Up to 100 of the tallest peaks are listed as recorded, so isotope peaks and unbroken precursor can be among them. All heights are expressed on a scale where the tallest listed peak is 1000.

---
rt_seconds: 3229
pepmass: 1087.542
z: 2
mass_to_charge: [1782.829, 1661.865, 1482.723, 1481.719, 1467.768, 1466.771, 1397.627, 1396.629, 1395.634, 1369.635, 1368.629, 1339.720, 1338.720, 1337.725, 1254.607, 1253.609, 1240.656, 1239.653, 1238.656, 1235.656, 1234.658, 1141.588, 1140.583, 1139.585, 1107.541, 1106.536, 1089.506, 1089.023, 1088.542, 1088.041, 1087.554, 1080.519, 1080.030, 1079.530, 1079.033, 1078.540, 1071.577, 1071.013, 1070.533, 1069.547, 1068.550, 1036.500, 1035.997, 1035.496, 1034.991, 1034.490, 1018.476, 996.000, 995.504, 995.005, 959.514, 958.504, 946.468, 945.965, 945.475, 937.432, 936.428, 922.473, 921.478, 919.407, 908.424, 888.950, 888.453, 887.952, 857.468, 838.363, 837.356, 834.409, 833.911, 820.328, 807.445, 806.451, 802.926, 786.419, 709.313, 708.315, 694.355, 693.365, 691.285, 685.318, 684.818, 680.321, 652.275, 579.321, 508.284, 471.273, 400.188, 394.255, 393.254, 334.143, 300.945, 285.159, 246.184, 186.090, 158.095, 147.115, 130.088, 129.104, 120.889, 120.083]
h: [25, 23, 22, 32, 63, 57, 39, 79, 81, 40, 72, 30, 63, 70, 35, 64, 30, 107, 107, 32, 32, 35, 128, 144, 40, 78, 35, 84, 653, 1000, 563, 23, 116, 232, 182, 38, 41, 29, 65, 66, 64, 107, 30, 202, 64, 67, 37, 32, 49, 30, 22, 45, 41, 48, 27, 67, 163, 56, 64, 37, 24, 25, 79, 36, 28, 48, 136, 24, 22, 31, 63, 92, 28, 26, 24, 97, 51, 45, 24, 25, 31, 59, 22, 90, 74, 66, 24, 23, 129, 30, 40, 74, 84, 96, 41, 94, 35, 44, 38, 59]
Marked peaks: y1 +K at 147.115, y2 +V at 246.184, y3 +F at 393.254, y4 +D at 508.284, y5 +A at 579.321, y6 +N at 693.365, y7 +L at 806.451, y8 +D at 921.478, y9 +F at 1068.550, y10 +A at 1139.585, y11 +V at 1238.656, y12 +V at 1337.725, y13 +E at 1466.771, y16²⁺ +NGH at 887.952, y17²⁺ +D at 945.475, y18²⁺ +V at 995.005, b2 +NA at 186.090, b3 +V at 285.159, b4 +D at 400.188, b7 +NGH at 708.315, b8 +E at 837.356, b9 +V at 936.428, b10 +V at 1035.496, b11 +A at 1106.536, b12 +F at 1253.609, b13 +D at 1368.629, b13²⁺ at 684.818, b14 +L at 1481.719, b16²⁺ +NA at 833.911, y1-H2O at 129.104, y1-NH3 at 130.088, b7-NH3 at 691.285, b8-NH3 at 820.328, b9-NH3 at 919.407, b10-NH3 at 1018.476, b11-NH3 at 1089.506, a2 at 158.095, a7 at 680.321, precursor-H2O²⁺ at 1078.540, precursor-NH3²⁺ at 1079.033, AFD internal at 334.143, immonium F at 120.083, y3 M+1 at 394.255, b13²⁺ M+1 at 685.318, b7 M+1 at 709.313, b16²⁺ M+1 at 834.409, b8 M+1 at 838.363, b9 M+1 at 937.432, y18²⁺ M+1 at 995.504, y18²⁺ M+2 at 996.000, b10 M+1 at 1036.500, y9 M+1 at 1069.547, precursor-NH3²⁺ M+1 at 1079.530, precursor-NH3²⁺ M+2 at 1080.030, b11 M+1 at 1107.541, y10 M+1 at 1140.583, y10 M+2 at 1141.588, y11 M+1 at 1239.653, y11 M+2 at 1240.656, b12 M+1 at 1254.607, y12 M+1 at 1338.720, y12 M+2 at 1339.720, b13 M+1 at 1369.635, y13 M+1 at 1467.768, b14 M+1 at 1482.723
Possible peptides:
  NAVDNGHEVVAFDLNADFVK [99%]
PTMs: none | Formula: C96H144N26O32 | Monoisotopic mass: 2173.0440 Da | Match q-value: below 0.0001 | Taxon: Leuconostoc gelidum | Observed mass: 2173.069 Da

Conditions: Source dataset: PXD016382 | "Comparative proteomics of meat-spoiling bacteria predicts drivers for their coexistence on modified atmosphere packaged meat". Recorded for this sample: material: bacterial cells; medium: meat simulation medium; time: exponential growth phase. Enzymatic digestion was performed using trypsin. The fragmentation method was HCD, and the measurements were made on Q Exactive HF-X.